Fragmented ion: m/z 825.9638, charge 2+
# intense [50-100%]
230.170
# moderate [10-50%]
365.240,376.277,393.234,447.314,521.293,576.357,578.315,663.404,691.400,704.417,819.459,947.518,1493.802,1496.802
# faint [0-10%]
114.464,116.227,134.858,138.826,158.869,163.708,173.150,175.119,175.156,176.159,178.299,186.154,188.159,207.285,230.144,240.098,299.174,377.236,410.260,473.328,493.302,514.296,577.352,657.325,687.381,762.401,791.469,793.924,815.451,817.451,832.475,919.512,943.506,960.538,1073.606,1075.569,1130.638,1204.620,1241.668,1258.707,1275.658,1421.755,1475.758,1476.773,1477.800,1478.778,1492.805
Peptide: [+229.1629]-YQGLQQQEAK[+229.1629]
Confidence: high
Chemical formula: C67[13C]8H121N17[15N]2O22 | Calculated monoisotopic mass: 1649.9143 Da | Explained intensity: 71% | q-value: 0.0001 | Order not shown by the fragments: none
Matched peaks: tag ion = 230.170, int. QGL = 299.174, a1 = 365.240, y1 = 376.277, b1 = 393.234, y2 = 447.314, a2 = 493.302, b2 = 521.293, y3 = 576.357, b3 = 578.315, a4 = 663.404, b4 = 691.400, y4 = 704.417, a5 = 791.469, y5-NH3 = 815.451, precursor-NH3²⁺ = 817.451, b5 = 819.459, y5 = 832.475, y6-NH3 = 943.506, b6 = 947.518, y6 = 960.538, b7 = 1075.569, y8 = 1130.638, b8 = 1204.620, y9-NH3 = 1241.668, y9 = 1258.707, b9 = 1275.658

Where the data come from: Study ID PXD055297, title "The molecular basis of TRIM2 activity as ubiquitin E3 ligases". Organisms in this study: Homo sapiens and Mus musculus. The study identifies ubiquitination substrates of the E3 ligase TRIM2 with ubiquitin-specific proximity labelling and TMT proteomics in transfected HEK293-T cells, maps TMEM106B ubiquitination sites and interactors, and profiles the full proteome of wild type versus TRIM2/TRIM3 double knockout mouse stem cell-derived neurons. The sample: method: TMT isobaric labelling, high pH reversed-phase fractionation, nanoLC-MS/MS DDA; fraction: fraction 11. The enzyme used for digestion was trypsin. Dissociation method: HCD.